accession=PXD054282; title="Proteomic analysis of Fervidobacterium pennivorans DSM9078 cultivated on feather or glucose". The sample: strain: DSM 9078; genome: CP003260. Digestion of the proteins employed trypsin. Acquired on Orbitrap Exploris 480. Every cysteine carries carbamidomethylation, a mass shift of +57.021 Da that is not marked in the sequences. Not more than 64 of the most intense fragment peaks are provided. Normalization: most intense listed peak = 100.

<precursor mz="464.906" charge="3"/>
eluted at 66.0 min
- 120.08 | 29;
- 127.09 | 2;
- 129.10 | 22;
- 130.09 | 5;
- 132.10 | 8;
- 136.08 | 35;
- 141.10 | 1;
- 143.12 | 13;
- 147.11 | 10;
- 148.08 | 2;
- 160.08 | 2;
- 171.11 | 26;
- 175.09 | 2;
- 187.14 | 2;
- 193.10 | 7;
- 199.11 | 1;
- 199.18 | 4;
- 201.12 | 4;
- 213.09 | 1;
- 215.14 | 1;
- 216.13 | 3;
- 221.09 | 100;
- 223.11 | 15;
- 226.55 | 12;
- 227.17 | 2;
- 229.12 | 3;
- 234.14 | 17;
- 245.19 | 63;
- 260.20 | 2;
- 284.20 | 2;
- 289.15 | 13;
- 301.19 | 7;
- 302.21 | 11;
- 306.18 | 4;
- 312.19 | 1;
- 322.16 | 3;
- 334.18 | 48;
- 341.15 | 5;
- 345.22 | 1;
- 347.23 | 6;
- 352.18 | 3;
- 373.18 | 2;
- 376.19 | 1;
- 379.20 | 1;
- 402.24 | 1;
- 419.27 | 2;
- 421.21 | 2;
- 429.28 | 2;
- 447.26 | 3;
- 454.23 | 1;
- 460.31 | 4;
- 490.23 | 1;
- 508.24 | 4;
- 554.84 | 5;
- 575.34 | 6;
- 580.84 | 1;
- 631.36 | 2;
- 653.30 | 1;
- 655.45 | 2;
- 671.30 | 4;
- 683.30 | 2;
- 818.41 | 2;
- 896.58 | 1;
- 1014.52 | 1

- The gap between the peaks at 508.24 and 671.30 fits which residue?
  They sit 163.06 apart, and that matches tyrosine (Y) (residue mass 163.06).

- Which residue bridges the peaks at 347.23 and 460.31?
  Taking the difference yields 113.08, in agreement with leucine or isoleucine (L/I), residue mass 113.08.

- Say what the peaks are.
  y1 147.11
y2 234.14
y3 347.23
y4 460.31
y5 575.34
y8 1014.52
b3 379.20
b4 508.24
b5 671.30
y1-H2O 129.10
y1-NH3 130.09
y2-H2O 216.13
b4-H2O 490.23
b5-H2O 653.30
a2 223.11
internal FDL 376.19
internal YKE 421.21
imm F 120.08
imm Y 136.08

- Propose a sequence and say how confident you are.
  SYKEYFDLISK
Estimated probability: 0.99
Likely also present: IGIPDQILLKPGK (3+), giving b2 171.11, b3 284.20, y3 301.19, y4 429.28, y6 655.45